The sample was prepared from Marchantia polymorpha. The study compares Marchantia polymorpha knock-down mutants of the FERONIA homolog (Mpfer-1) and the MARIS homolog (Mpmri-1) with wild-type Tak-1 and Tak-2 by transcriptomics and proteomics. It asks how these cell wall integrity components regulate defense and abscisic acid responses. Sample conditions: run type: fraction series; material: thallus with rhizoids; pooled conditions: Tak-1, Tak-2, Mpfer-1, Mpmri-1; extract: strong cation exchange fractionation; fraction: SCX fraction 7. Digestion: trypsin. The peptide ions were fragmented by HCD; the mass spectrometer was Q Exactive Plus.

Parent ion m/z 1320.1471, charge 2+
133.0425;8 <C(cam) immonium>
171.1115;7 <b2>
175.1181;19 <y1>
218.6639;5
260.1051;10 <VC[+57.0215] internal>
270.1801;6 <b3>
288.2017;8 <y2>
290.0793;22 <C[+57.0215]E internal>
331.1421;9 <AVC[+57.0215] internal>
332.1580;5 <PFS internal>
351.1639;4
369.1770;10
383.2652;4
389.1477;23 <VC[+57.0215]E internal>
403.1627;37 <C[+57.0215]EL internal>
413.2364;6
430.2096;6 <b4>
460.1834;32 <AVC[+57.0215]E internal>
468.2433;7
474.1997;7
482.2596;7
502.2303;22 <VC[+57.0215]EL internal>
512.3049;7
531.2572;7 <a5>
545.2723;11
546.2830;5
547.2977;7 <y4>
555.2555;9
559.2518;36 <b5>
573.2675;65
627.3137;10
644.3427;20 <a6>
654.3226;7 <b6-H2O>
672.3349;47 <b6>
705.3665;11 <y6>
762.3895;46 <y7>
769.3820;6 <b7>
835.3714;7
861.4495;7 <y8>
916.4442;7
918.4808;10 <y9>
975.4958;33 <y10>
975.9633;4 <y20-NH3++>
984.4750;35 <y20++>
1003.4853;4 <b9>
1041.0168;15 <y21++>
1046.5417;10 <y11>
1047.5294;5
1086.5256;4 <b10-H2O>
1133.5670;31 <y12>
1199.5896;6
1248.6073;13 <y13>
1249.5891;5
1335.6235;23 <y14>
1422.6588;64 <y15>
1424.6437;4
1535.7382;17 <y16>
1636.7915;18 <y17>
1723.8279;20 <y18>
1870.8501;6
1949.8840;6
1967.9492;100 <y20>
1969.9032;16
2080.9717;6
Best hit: VAVC[+57.0215]ELPFSTISSDSAGGVGGTC[+57.0215]VLR
Probability: 0.99
Molecular formula: C111H183N31O39S2; Calculated monoisotopic mass: 2638.2731 Da; Precursor mass error: +2.5 ppm; Bond coverage: 22 of 25; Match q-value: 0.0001